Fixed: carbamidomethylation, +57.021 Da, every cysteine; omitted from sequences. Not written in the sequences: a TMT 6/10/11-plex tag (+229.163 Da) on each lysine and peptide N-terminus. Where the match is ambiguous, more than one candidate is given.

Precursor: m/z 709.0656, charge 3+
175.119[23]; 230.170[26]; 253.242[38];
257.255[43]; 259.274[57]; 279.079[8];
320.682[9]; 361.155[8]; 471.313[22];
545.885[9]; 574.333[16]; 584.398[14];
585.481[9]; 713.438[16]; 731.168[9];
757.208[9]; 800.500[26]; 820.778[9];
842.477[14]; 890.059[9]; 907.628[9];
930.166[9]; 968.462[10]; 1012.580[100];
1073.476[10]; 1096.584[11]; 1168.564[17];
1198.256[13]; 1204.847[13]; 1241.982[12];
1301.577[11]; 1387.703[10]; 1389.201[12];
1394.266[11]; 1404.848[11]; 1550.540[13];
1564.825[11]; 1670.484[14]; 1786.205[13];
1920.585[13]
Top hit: QLLEERDPDIIQASLR
Certainty: high, 99%
Modifications: only the fixed ones
Calculated monoisotopic mass: 2124.1742 Da
Precursor error: +0.4 ppm
Share of listed intensity explained: 38%
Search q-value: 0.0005
Neutral mass: 2124.175 Da
Order not shown by the fragments: Q1-L2, R6-D7, P8-D9, Q12-L15
Identified fragments:
175.119[23] "y1"; 230.170[26] "cleaved tag"; 253.242[38] "none";
257.255[43] "none"; 259.274[57] "none"; 279.079[8] "none";
320.682[9] "none"; 361.155[8] "none"; 471.313[22] "b2";
545.885[9] "none"; 574.333[16] "y5"; 584.398[14] "b3";
585.481[9] "none"; 713.438[16] "b4"; 731.168[9] "none";
757.208[9] "none"; 800.500[26] "y7"; 820.778[9] "none";
842.477[14] "b5"; 890.059[9] "none"; 907.628[9] "none";
930.166[9] "none"; 968.462[10] "none"; 1012.580[100] "y9";
1073.476[10] "none"; 1096.584[11] "b7-NH3"; 1168.564[17] "none";
1198.256[13] "none"; 1204.847[13] "none"; 1241.982[12] "none";
1301.577[11] "none"; 1387.703[10] "none"; 1389.201[12] "none";
1394.266[11] "none"; 1404.848[11] "none"; 1550.540[13] "none";
1564.825[11] "none"; 1670.484[14] "none"; 1786.205[13] "none";
1920.585[13] "none"

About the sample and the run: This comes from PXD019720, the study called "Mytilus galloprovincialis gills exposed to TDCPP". Sampled organism(s): Mytilus galloprovincialis. Recorded for this sample: run type: fraction series; material: gills; mixed conditions: control, solvent control (acetone) and TDCPP 10 µg/L at 7 and 28 days; extract: high pH reversed-phase peptide fraction; fraction: fraction 3. The protease used was trypsin. These spectra were measured on LTQ Orbitrap Elite.